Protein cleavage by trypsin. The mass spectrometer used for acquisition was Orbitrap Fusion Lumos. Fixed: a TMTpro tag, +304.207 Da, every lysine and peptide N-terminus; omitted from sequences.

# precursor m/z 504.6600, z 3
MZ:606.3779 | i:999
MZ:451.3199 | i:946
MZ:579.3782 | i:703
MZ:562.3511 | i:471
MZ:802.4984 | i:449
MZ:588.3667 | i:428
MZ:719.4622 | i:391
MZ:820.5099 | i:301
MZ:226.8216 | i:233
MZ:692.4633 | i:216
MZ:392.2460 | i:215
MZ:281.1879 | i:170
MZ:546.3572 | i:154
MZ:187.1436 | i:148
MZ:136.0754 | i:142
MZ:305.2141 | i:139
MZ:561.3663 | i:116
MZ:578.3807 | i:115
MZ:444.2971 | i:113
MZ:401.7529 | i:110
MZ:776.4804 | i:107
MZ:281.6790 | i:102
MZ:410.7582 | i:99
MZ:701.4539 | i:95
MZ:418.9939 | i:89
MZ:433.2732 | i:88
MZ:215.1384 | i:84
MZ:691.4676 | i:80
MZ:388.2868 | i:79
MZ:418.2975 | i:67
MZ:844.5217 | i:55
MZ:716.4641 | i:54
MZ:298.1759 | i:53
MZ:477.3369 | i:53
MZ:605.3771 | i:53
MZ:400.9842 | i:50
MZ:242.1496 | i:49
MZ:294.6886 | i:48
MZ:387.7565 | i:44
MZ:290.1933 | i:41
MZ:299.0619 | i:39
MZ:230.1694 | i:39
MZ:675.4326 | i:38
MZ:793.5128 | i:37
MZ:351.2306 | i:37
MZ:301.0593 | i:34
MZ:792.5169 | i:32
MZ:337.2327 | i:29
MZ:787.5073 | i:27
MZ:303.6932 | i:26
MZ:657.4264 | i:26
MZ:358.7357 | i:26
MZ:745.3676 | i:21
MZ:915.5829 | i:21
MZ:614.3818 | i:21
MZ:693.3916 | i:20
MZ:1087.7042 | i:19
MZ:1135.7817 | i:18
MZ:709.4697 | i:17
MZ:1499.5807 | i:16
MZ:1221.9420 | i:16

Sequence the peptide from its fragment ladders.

In neutral form, the 3+ precursor at m/z 504.6600 has a mass of 1510.958 Da.

y series (read from the C-terminus; start 19.018, water plus a proton):
y1 451.3199: +432.3021 = K(+304.21)
y2 579.3782: +128.0583 = Q
y3 692.4633: +113.0851 = L/I
y4 793.5128: +101.0495 = T
From the last y ion to the intact peptide (MH+): 718.45 = an unresolved gap

We read the b series from the N-terminus, starting from a proton (1.007):
b1 392.2460: +391.2387 = S with the terminal +304.21
b3 606.3779: +214.1319 = a gap (could be L/I + T, in either order)
b4 719.4622: +113.0843 = L/I
b5 820.5099: +101.0477 = T
Delta mass, final b ion to full peptide (MH+ minus water): 673.44 = an unresolved gap

So far the sequence reads S<214.1319>LTLQK, with masses in place of the unread parts. Each L may be isoleucine.

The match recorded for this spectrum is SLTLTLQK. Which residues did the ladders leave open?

214.1319 Da is LT, whose residues add up to 214.132.
Whole peptide: calculated 1510.958 Da, measured 1510.958.

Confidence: 99%
Ions assigned: {"451.3199": "y1", "579.3782": "y2", "290.1933": "y2++", "692.4633": "y3", "793.5128": "y4", "392.2460": "b1", "606.3779": "b3", "719.4622": "b4", "820.5099": "b5", "561.3663": "y2-H2O", "562.3511": "y2-NH3", "281.6790": "y2-NH3++", "675.4326": "y3-NH3", "776.4804": "y4-NH3", "588.3667": "b3-H2O", "701.4539": "b4-H2O", "802.4984": "b5-H2O", "915.5829": "b6-H2O", "477.3369": "a2", "578.3807": "a3", "691.4676": "a4", "792.5169": "a5", "187.1436": "int. LT-CO", "215.1384": "int. LT", "242.1496": "int. LQ", "305.2141": "cleaved tag"}